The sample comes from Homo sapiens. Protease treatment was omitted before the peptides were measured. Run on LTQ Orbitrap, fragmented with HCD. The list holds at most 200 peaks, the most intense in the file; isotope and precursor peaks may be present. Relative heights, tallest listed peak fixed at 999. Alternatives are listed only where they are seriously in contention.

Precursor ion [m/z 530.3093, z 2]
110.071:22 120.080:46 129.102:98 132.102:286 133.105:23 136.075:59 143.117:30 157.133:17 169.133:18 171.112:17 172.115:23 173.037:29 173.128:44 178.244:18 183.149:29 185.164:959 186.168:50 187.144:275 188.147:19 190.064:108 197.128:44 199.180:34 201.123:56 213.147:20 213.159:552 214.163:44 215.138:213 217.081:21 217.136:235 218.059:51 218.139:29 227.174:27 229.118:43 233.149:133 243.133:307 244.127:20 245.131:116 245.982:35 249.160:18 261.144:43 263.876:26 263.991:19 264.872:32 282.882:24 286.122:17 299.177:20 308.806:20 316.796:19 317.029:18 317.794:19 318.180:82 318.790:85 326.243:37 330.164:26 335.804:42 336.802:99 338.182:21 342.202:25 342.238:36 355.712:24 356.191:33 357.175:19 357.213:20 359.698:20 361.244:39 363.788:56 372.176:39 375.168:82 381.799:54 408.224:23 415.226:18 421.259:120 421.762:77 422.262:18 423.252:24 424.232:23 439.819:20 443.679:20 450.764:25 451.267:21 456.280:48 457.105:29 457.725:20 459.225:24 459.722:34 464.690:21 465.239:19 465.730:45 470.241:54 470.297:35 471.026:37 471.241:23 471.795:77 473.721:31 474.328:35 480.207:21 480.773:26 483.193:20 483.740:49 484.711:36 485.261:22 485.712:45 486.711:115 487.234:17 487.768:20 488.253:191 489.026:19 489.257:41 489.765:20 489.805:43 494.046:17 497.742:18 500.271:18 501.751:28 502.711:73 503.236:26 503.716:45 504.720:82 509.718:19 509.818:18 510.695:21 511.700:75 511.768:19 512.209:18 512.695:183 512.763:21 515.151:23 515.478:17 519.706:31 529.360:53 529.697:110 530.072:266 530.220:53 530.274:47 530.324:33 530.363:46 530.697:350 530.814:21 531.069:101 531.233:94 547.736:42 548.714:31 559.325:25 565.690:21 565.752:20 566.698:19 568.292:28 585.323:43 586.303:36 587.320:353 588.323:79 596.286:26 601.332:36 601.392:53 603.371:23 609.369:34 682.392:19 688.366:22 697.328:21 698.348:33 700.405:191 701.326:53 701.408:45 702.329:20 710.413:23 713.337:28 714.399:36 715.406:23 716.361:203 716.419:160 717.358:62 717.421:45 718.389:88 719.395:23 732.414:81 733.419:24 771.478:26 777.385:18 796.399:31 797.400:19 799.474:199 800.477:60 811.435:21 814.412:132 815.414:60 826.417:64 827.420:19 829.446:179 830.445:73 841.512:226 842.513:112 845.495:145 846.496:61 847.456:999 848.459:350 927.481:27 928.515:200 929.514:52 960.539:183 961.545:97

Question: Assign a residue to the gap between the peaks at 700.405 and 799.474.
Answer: The residue mass of valine (V) is 99.068, which matches the gap of 99.069.

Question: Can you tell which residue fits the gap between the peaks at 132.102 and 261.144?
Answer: Between the peaks lies a gap of 129.042, matching glutamate (E), for which the residue mass is 129.043.

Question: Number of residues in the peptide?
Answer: It has 9 residues.

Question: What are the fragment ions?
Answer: 132.102 y1; 133.105 y1 M+1; 185.164 a2; 186.168 a2 M+1; 201.123 internal VE-CO; 213.159 b2; 214.163 b2 M+1; 217.136 internal LM-CO; 218.139 internal LM-CO M+1; 229.118 internal VE; 243.133 y2-H2O; 244.127 internal DK; 245.131 internal LM; 261.144 y2; 342.202 y3-H2O; 357.213 internal DKL; 375.168 internal MDK; 415.226 y7-H2O^2+; 424.232 y7^2+; 456.280 internal DKLV; 459.225 b4; 470.297 internal KLVE; 480.773 y8^2+; 488.253 internal LMDK; 489.257 internal LMDK M+1; 559.325 a5; 587.320 b5; 588.323 b5 M+1; 601.392 y5; 682.392 b6-H2O; 700.405 b6; 701.408 b6 M+1; 716.419 y6; 717.421 y6 M+1; 771.478 a7; 799.474 b7; 800.477 b7 M+1; 829.446 y7-H2O; 830.445 y7-H2O M+1; 847.456 y7; 848.459 y7 M+1; 928.515 b8; 929.514 b8 M+1; 960.539 y8; 961.545 y8 M+1

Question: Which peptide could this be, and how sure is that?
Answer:
* VLMDKLVEL - 99%

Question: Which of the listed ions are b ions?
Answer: b2, b4, b5, b6, b7 and b8.

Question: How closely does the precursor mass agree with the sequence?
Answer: Computed m/z 530.3096, giving -0.5 ppm error.